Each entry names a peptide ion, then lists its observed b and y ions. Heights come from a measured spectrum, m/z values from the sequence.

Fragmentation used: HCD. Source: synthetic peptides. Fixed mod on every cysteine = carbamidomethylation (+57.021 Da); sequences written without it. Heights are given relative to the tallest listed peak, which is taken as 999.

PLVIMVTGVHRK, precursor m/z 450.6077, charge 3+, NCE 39
147.113 402 y1+
211.144 974 b2+
220.640 78 y3++
303.214 108 y2+
310.213 653 b3+
349.209 197 y6++
398.743 97 y7++
423.297 359 b4+
440.273 280 y3+
464.263 113 y8++
539.341 128 y4+
554.337 158 b5+
570.340 71 y10++
596.363 537 y5+
697.410 999 y6+
796.479 431 y7+
927.519 449 y8+
1040.603 125 y9+

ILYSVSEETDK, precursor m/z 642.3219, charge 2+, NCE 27
147.113 7 y1+
227.175 393 b2+
262.140 14 y2+
363.187 23 y3+
390.239 50 b3+
404.190 4 y7++
477.271 22 b4+
492.230 30 y4+
529.238 97 y9++
576.339 3 b5+
585.780 16 y10++
621.273 39 y5+
708.305 260 y6+
807.373 155 y7+
894.405 394 y8+
1057.468 999 y9+
1170.552 123 y10+

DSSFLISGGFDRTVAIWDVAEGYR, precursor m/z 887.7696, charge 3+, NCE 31
175.119 187 y1+
203.066 54 b2+
290.098 98 b3+
395.204 157 y3+
437.167 156 b4+
524.246 85 y4+
550.251 195 b5+
595.283 178 y5+
663.335 71 b6+
694.352 372 y6+
768.402 102 y13++
777.383 55 b15++
809.379 236 y7+
825.915 34 y14++
927.960 92 y16++
956.471 351 y17++
984.479 31 b18++
995.458 307 y8+
999.987 999 y18++
1056.529 775 y19++
1108.542 107 y9+
1113.071 307 y20++
1179.579 241 y10+
1186.605 81 y21++
1230.121 45 y22++
1278.648 39 y11+
1282.606 33 b12+
1383.654 35 b13+
1553.759 41 b15+

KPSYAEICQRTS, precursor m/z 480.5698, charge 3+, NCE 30
106.050 42 y1+
207.098 22 y2+
226.155 42 b2+
246.132 15 y4++
274.147 10 b5++
313.187 10 b3+
326.148 192 y5++
338.669 32 b6++
363.199 133 y3+
382.690 87 y6++
395.211 12 b7++
475.226 20 b8++
476.250 107 b4+
491.257 565 y4+
547.287 263 b5+
564.261 8 y9++
617.306 43 b10++
651.288 999 y5+
667.830 25 b11++
676.330 813 b6+
764.372 144 y6+
789.414 221 b7+
893.415 14 y7+
949.445 12 b8+

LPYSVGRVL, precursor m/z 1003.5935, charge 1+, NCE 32
211.144 139 b2+
461.239 170 b4+
543.361 89 y5+
560.308 92 b5+
630.393 142 y6+
773.430 856 b7+
793.457 121 y7+
872.499 323 b8+
890.509 999 y8+

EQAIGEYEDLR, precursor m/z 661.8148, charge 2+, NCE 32
175.119 73 y1+
258.108 169 b2+
288.203 332 y2+
329.146 162 b3+
403.230 36 y3+
442.230 9 b4+
532.273 44 y4+
695.336 215 y5+
824.378 99 y6+
881.400 999 y7+
994.484 255 y8+
1065.521 369 y9+

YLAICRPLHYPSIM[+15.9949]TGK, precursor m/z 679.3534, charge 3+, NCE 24
147.113 35 y1+
204.134 19 y2+
277.155 222 b2+
348.192 117 b3+
375.197 70 y7++
456.728 37 y8++
461.276 21 b4+
525.258 25 y9++
562.805 373 b9++
565.301 13 y5+
644.337 404 b10++
652.333 27 y6+
708.377 22 y12++
749.386 473 y7+
777.408 20 b6+
788.392 213 y13++
792.921 13 b13++
844.934 244 y14++
866.439 36 b14++
880.453 999 y15++
912.450 86 y8+
936.995 94 y16++
945.474 33 b16++
987.544 51 b8+
1124.603 46 b9+
1287.667 17 b10+

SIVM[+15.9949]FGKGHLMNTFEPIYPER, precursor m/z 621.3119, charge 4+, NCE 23
175.119 47 y1+
201.123 97 b2+
282.642 143 y4++
300.192 93 b3+
304.162 13 y2+
387.711 792 y6++
401.214 520 y3+
452.232 11 y7++
478.241 60 b13+++
527.263 11 b14+++
564.278 999 y4+
570.278 49 b15+++
602.629 32 b16+++
640.323 15 b17+++
666.334 50 b12++
677.362 130 y5+
716.857 195 b13++
728.352 10 y18+++
755.374 71 y12++
774.414 422 y6+
790.392 186 b14++
854.913 784 b15++
903.439 91 b16++
903.457 91 y7+
959.981 154 b17++
1041.513 11 b18++
1509.741 7 y12+

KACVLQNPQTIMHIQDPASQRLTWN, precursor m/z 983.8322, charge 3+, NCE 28
133.061 62 y1+
200.139 103 b2+
360.170 151 b3+
459.238 152 b4+
570.795 152 b10++
572.323 156 b5+
627.337 53 b11++
700.381 141 b6+
761.387 515 b13++
783.395 202 y13++
814.424 218 b7+
817.929 293 b14++
848.915 121 y14++
881.958 183 b15++
904.464 95 y7+
905.457 120 y15++
939.472 642 b16++
975.501 248 y8+
1068.536 588 y18++
1072.553 999 y9+
1125.558 325 y19++
1187.580 195 y10+
1189.587 92 y20++
1246.129 164 y21++
1253.667 86 b11+
1295.663 112 y22++
1315.639 241 y11+
1375.679 104 y23++
1384.708 80 b12+
1411.197 67 y24++
1428.723 84 y12+

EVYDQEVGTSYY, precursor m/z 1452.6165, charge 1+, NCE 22
229.118 17 b2+
590.246 28 y5+
635.267 219 b5+
689.314 361 y6+
764.310 613 b6+
818.357 194 y7+
863.378 999 b7+
920.400 280 b8+
946.415 102 y8+
1021.447 649 b9+
1061.442 52 y9+
1108.479 372 b10+
1224.505 122 y10+
1271.543 246 b11+

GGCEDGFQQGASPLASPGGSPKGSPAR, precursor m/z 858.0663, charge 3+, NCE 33
115.050 50 b2+
172.108 2 y3++
175.119 127 y1+
246.156 10 y2+
275.081 400 b3+
308.182 14 y6++
343.209 186 y3+
356.709 115 y7++
400.225 50 y8++
404.123 101 b4+
428.735 35 y9++
430.241 62 y4+
457.246 100 y10++
487.262 225 y5+
505.773 999 y11++
519.150 106 b5+
549.289 447 y12++
576.172 41 b6+
584.807 173 y13++
615.357 32 y6+
641.349 36 y14++
689.875 405 y15++
712.410 276 y7+
723.240 75 b7+
733.392 152 y16++
768.910 30 y17++
797.421 146 y18++
799.442 46 y8+
851.299 38 b8+
856.464 50 y9+
861.450 58 y19++
913.485 123 y10+
925.479 30 y20++
979.357 21 b9+
999.014 14 y21++
1010.538 907 y11+
1027.524 28 y22++
1085.038 14 y23++
1097.570 392 y12+
1107.416 11 b11+
1149.559 5 y24++
1168.607 237 y13+
1194.448 18 b12+
1281.691 48 y14+
1378.744 196 y15+
1465.776 58 y16+
1536.813 8 y17+
1593.834 27 y18+

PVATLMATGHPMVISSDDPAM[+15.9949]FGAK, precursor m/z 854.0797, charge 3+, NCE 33
147.113 320 y1+
197.128 999 b2+
218.150 56 y2+
268.166 829 b3+
275.171 214 y3+
369.213 334 b4+
422.240 279 y4+
482.297 145 b5+
490.255 74 b10++
569.275 84 y5+
604.302 203 b12++
613.338 66 b6+
653.836 132 b13++
710.378 72 b14++
737.365 844 y7+
852.392 195 y8+
854.923 197 b17++
967.419 67 y9+
974.451 107 y19++
979.503 139 b10+
1039.971 130 y20++
1096.513 117 y21++
1141.483 228 y11+
1147.037 92 y22++
1182.555 303 y23++
1254.567 254 y12+
1581.729 199 y15+

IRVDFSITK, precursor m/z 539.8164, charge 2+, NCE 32
147.113 601 y1+
248.160 999 y2+
270.192 53 b2+
316.182 7 b5++
359.698 65 b6++
361.245 61 y3+
369.261 16 b3+
416.240 7 b7++
448.277 41 y4+
466.764 136 b8++
483.274 21 y8++
484.288 403 b4+
595.345 147 y5+
631.356 136 b5+
710.372 27 y6+
718.388 733 b6+
809.440 73 y7+
831.472 669 b7+
932.520 238 b8+
965.541 4 y8+

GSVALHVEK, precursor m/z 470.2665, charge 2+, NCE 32
145.061 180 b2+
147.113 831 y1+
244.129 205 b3+
276.155 129 y2+
315.166 182 b4+
348.706 161 y6++
375.224 164 y3+
398.240 247 y7++
441.756 111 y8++
512.283 400 y4+
565.309 123 b6+
625.367 416 y5+
696.404 999 y6+
795.472 167 y7+